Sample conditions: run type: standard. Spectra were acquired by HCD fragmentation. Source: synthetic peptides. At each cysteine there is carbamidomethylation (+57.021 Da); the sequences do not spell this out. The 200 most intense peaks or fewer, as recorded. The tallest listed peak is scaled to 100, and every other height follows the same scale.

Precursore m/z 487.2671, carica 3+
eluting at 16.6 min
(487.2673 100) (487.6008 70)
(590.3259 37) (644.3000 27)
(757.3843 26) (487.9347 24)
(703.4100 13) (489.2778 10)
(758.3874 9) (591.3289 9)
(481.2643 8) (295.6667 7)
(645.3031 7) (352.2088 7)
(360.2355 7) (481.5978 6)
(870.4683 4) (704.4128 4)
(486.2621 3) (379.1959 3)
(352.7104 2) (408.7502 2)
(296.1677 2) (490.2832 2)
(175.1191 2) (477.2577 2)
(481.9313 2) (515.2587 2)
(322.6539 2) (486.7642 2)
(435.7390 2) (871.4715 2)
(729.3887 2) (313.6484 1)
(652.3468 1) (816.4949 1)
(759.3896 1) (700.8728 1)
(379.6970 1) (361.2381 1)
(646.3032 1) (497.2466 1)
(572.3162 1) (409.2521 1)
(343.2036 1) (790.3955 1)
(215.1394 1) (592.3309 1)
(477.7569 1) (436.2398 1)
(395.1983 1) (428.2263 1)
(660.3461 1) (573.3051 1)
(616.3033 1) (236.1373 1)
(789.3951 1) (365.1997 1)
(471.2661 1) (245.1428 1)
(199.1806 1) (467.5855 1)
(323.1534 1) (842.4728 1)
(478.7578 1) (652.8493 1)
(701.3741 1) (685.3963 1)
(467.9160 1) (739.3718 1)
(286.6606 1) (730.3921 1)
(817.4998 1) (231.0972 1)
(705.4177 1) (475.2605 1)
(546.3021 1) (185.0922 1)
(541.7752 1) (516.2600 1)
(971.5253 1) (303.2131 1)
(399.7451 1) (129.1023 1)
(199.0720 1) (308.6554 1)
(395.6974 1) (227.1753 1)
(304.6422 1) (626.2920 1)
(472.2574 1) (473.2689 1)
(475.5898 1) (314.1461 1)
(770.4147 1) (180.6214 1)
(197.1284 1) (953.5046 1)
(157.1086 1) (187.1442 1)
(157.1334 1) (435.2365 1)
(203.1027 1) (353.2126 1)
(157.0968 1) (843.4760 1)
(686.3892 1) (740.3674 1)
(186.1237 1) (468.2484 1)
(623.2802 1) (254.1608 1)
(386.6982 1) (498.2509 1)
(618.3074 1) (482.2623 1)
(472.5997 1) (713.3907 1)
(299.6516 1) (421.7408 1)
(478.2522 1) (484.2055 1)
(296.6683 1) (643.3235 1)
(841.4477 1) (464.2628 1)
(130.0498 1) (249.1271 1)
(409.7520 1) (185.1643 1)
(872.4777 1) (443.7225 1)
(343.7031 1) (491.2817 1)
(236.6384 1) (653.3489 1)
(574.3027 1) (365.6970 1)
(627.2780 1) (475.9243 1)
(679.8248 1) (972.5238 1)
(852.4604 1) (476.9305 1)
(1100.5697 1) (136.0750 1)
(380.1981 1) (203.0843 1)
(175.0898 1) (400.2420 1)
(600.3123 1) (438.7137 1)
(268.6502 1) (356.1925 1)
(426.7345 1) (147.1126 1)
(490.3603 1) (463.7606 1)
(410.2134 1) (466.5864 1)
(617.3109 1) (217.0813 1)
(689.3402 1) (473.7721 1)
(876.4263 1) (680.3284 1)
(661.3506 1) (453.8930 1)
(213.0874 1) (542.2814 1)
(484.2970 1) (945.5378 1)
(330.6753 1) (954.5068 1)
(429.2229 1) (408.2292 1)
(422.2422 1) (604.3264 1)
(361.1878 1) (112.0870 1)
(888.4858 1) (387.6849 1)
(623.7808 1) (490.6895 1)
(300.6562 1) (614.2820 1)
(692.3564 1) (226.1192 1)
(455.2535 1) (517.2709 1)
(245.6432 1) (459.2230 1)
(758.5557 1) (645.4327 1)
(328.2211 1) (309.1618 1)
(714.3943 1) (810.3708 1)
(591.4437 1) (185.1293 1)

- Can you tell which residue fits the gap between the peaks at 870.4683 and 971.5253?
  Here the gap is 101.0570, a match for threonine (T) with its residue mass of 101.0477.

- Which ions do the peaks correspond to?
  175.1191: y1; 303.2131: y2; 360.2355: y3; 180.6214: y3^2; 489.2778: y4; 245.1428: y4^2; 590.3259: y5; 295.6667: y5^2; 703.4100: y6; 352.2088: y6^2; 816.4949: y7; 408.7502: y7^2; 945.5378: y8; 473.2689: y8^2; 652.3468: y12^2; 435.2365: y12^3; 254.1608: b2; 428.2263: b4; 515.2587: b5; 644.3000: b6; 322.6539: b6^2; 757.3843: b7; 379.1959: b7^2; 870.4683: b8; 435.7390: b8^2; 971.5253: b9; 157.1086: y1-18; 471.2661: y4-18; 236.1373: y4-18^2; 572.3162: y5-18; 573.3051: y5-17; 286.6606: y5-18^2; 685.3963: y6-18; 686.3892: y6-17; 399.7451: y7-18^2; 464.2628: y8-18^2; 410.2134: b4-18; 497.2466: b5-18; 249.1271: b5-18^2; 626.2920: b6-18; 627.2780: b6-17; 313.6484: b6-18^2; 739.3718: b7-18; 852.4604: b8-18; 426.7345: b8-18^2; 953.5046: b9-18; 477.2577: b9-18^2; 541.7752: b10-18^2; 616.3033: a6; 729.3887: a7; 842.4728: a8; 481.2643: p-18^3; 487.2673: p^3; 730.3921: p^2; 157.0968: PS-28 internal; 185.0922: PS internal; 186.1237: GK internal; 187.1442: IT-28 internal; 197.1284: IT-18 internal; 199.0720: SE-18 internal; 199.1806: II-28 internal; 203.1027: TE-28 internal; 213.0874: TE-18 internal; 215.1394: IT internal; 217.0813: SE internal; 227.1753: II internal; 231.0972: TE internal; 328.2211: IIT internal; 112.0870: imm. R-17; 236.6384: y4-18^2 isotope; 245.6432: y4^2 isotope; 296.1677: y5^2 isotope; 296.6683: y5^2 2nd isotope; 323.1534: b6^2 isotope; 352.7104: y6^2 isotope; 353.2126: y6^2 2nd isotope; 361.2381: y3 isotope; 379.6970: b7^2 isotope; 380.1981: b7^2 2nd isotope; 409.2521: y7^2 isotope; 409.7520: y7^2 2nd isotope; 436.2398: b8^2 isotope; 473.7721: y8^2 isotope; 477.7569: b9-18^2 isotope; 481.5978: p-18^3 isotope; 481.9313: p-18^3 2nd isotope; 482.2623: p-18^3 3rd isotope; 487.6008: p^3 isotope; 487.9347: p^3 2nd isotope; 490.2832: y4 isotope; 491.2817: y4 2nd isotope; 498.2509: b5-18 isotope; 516.2600: b5 isotope; 542.2814: b10-18^2 isotope; 591.3289: y5 isotope; 592.3309: y5 2nd isotope; 617.3109: a6 isotope; 645.3031: b6 isotope; 646.3032: b6 2nd isotope; 652.8493: y12^2 isotope; 653.3489: y12^2 2nd isotope; 704.4128: y6 isotope; 705.4177: y6 2nd isotope; 758.3874: b7 isotope; 759.3896: b7 2nd isotope; 817.4998: y7 isotope; 843.4760: a8 isotope; 871.4715: b8 isotope; 872.4777: b8 2nd isotope; 954.5068: b9-18 isotope; 972.5238: b9 isotope

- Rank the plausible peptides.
  RPSSSEIITEGKR (prob. 99%)